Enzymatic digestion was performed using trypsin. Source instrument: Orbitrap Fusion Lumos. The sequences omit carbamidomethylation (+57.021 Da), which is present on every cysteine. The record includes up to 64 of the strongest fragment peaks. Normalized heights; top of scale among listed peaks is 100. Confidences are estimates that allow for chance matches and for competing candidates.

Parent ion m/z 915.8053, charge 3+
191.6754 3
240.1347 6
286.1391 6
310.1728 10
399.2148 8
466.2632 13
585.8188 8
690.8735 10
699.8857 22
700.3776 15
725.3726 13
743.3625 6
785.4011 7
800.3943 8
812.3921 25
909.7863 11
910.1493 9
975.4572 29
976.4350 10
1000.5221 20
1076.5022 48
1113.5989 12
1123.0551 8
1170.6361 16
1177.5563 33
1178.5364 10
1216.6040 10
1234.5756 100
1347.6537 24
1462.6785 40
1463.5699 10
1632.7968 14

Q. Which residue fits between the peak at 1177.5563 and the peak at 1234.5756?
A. A difference of 57.0193 is observed; it matches glycine (G), residue mass 57.0215.

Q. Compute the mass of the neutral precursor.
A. 2744.394 Da, calculated as (m/z − 1.00728) × 3.

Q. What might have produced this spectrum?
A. EKDKELGTVIGIDLGTTYSCVGVYK [very strong, 99%]

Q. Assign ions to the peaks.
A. 240.1347 = b2-18; 286.1391 = internal GID; 310.1728 = y2; 466.2632 = y4; 585.8188 = b11^2+; 690.8735 = b13-18^2+; 699.8857 = b13^2+; 725.3726 = y6; 812.3921 = y7; 909.7863 = prec-18^3+; 975.4572 = y8; 1000.5221 = b9; 1076.5022 = y9; 1113.5989 = b10; 1123.0551 = y21^2+; 1170.6361 = b11; 1177.5563 = y10; 1234.5756 = y11; 1347.6537 = y12; 1462.6785 = y13; 1632.7968 = y15